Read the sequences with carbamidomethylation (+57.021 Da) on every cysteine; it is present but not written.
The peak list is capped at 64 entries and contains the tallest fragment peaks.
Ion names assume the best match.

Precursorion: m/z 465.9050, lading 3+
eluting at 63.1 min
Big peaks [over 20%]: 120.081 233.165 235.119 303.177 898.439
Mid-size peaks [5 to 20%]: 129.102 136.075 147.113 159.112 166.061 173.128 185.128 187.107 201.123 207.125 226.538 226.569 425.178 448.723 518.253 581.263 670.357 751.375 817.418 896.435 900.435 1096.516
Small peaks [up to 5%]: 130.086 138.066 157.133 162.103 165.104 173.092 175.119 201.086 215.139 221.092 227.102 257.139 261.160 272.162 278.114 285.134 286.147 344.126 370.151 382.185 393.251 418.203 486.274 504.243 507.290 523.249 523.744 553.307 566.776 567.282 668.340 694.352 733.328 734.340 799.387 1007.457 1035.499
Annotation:
147.113,y1 +K
553.307,y4 +FMK
668.340,y5 +D
799.387,y6 +M
896.435,y7 +P
448.723,y7²⁺
1096.516,y9 +AE
187.107,b2 +VS
129.102,y1-H2O
130.086,y1-NH3
1007.457,y8-H2O
504.243,y8-H2O²⁺
159.112,a2
272.162,internal SIA
344.126,internal PMD
120.081,immonium F
Best match: VSIAEPMDFMKK
Estimated confidence: 99%
Elemental formula: C62H102N14O18S2
Theoretical neutral mass: 1394.6938 Da
Precursor mass error: -0.4 ppm
Matched intensity: 37%
From protein: 2-oxoacid:ferredoxin oxidoreductase, beta subunit (Ferpe_1200, H9UCP5)
Organism: Fervidobacterium pennivorans
Precursor neutral mass: 1394.693 Da
Specificity: one end was not made by the enzyme

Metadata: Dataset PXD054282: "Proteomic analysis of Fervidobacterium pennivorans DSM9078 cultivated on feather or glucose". The sample analysed here came from Fervidobacterium pennivorans DSM 9078. The sample: strain: DSM 9078; genome: CP003260. The sample was digested using trypsin. MS/MS acquired on Orbitrap Exploris 480.